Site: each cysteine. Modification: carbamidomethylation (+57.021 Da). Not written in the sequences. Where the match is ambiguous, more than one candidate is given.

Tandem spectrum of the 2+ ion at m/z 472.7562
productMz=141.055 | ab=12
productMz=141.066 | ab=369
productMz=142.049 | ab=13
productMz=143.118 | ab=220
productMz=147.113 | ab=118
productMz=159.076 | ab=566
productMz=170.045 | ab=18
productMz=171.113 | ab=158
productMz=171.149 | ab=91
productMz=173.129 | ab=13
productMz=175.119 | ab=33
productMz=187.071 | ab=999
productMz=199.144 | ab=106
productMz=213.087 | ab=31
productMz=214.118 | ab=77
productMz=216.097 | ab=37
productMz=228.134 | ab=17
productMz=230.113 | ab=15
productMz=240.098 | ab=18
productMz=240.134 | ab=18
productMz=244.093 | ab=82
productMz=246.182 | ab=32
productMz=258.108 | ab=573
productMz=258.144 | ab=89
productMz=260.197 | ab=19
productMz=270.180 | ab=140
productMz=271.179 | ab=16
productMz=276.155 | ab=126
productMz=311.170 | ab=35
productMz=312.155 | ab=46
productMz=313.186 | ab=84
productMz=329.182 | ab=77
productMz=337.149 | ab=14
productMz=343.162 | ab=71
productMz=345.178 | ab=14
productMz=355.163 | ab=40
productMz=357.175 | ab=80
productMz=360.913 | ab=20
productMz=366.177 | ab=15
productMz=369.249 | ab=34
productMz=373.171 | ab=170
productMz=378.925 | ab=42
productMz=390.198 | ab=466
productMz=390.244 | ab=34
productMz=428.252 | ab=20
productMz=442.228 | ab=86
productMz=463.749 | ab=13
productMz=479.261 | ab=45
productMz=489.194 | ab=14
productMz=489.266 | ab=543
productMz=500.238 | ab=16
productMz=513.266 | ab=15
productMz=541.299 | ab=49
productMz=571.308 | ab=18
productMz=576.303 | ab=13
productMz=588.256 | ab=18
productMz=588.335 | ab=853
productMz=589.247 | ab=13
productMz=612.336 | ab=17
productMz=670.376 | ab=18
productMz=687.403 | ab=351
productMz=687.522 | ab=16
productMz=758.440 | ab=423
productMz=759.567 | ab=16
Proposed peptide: GEAVVVNEK
Confidence: 0.99
Modified residues: none
Chemical formula: C40H69N11O15
Monoisotopic mass: 943.4975 Da
Precursor error: +0.4 ppm
Intensity explained: 86%
Cleavages seen: 7 of 8
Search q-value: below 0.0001
Peak labels:
y_1	147.113
y_2	276.155
y_3	390.198
y_4	489.266
y_5	588.335
y_6	687.403
y_7	758.440
b_2	187.071
b_3	258.108
b_4	357.175
y_2-H2O	258.144
y_3-NH3	373.171
y_5-NH3	571.308
y_6-NH3	670.376
b_3-H2O	240.098
a_2	159.076
a_3	230.113
a_4	329.182
precursor-H2O²⁺	463.749
internal AV-CO	143.118
internal AV	171.113
internal VV-CO	171.149
internal VV	199.144
internal VN	214.118
internal NE-CO	216.097
internal NE	244.093
internal AVV	270.180
internal VVN	313.186
internal VNE	343.162
internal AVVV	369.249
internal VVNE	442.228

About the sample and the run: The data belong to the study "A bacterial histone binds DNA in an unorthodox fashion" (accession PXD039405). The sample: organism: Bdellovibrio bacteriovorus; material: cells; extract: whole cell extract; method: Q Exactive, HCD, 120 min gradient. Digestion enzyme: trypsin. Fragmentation was done with HCD.